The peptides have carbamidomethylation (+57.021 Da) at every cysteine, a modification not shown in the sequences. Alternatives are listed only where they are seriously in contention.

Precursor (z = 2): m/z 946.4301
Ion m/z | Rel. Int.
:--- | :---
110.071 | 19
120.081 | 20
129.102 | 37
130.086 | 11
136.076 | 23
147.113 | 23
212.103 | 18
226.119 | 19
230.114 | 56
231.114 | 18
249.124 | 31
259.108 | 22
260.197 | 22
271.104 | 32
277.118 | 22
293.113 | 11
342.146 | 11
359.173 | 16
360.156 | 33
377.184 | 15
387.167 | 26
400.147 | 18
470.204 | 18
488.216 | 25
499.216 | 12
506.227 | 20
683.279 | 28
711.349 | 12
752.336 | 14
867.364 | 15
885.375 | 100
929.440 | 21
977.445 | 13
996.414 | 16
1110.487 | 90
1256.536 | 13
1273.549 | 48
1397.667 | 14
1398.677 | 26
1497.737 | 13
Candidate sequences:
  EFTQIYPQPSW(+15.99)VEHD: confident, 99%
PTMs: oxidation on W11
Formula: C87H118N20O28
Theoretical neutral mass: 1890.8424 Da
Precursor mass error: +1.7 ppm
Marked peaks:
ion	m/z
y2	271.104
y3	400.147
y4	499.216
y7	885.375
y9	1110.487
y10	1273.549
b2	277.118
b4	506.227
y5-H2O	683.279
y7-H2O	867.364
y8-NH3	996.414
b2-H2O	259.108
b3-H2O	360.156
b4-H2O	488.216
a2	249.124
internal TQ-H2O	212.103
internal PQ	226.119
internal TQ	230.114
internal FTQ-H2O	359.173
internal FTQ	377.184
internal PSW(+15.99)	387.167
internal PQPSW(+15.99)V	711.349
internal PSW(+15.99)VEH	752.336
Imm-H	110.071
Imm-F	120.081
Imm-Y	136.076
internal TQ iso1	231.114

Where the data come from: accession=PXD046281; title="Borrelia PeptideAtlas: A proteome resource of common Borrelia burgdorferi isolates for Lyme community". The sample was taken from Borreliella burgdorferi. Recorded for this sample: run type: fraction series; strain: B31-5A4; extract: total proteome, high pH reversed-phase fractionation; fraction: fraction 14.